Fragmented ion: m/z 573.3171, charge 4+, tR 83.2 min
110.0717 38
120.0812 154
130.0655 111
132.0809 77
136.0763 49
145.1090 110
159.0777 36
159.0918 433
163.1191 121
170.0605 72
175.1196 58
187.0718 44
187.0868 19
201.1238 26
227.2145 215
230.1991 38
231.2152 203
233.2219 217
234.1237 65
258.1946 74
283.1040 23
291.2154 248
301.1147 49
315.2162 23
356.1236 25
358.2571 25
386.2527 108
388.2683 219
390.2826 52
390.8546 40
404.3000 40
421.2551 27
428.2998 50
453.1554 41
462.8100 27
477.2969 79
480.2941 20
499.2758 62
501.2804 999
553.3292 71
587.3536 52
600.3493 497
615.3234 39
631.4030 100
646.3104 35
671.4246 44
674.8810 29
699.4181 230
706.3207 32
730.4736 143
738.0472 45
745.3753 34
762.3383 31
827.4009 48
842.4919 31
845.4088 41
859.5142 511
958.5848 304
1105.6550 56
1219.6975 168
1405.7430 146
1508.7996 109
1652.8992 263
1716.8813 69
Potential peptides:
1. (+144.10)-IGADVVWGENFVEVSRPK(+144.10) [99%]
Modified residues: an iTRAQ 4-plex tag on the N-terminus and an iTRAQ 4-plex tag on K18
Elemental formula: C99[13C]6H164N26[15N]2O29
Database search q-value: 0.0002
Organism: Neisseria gonorrhoeae
Precursor neutral mass: 2289.239 Da
Matched peaks:
291.2154  y1
388.2683  y2
631.4030  y4
730.4736  y5
859.5142  y6
958.5848  y7
1105.6550  y8
553.3292  y8²⁺
1219.6975  y9
258.1946  b1
315.2162  b2
386.2527  b3
501.2804  b4
600.3493  b5
699.4181  b6
842.4919  y6-NH3
421.2551  y6-H2O²⁺
230.1991  a1
358.2571  a3
671.4246  a6
159.0777  int(AD-CO)
187.0718  int(AD)
283.1040  int(GEN-H2O)
301.1147  int(GEN)
120.0812  Imm-F
159.0918  Imm-W
145.1090  cleaved tag

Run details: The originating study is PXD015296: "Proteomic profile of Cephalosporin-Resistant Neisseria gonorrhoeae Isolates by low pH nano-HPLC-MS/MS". Species of origin: Neisseria gonorrhoeae. The sample: material: cells; medium: GC agar; time: 20 h growth; extract: whole-cell lysate, tryptic peptides; itraq channels: reference strain ATCC 49226 (114) and three cephalosporin-resistant clinical isolates (115, 116, 117). The digestion used trypsin. Source instrument: Q Exactive.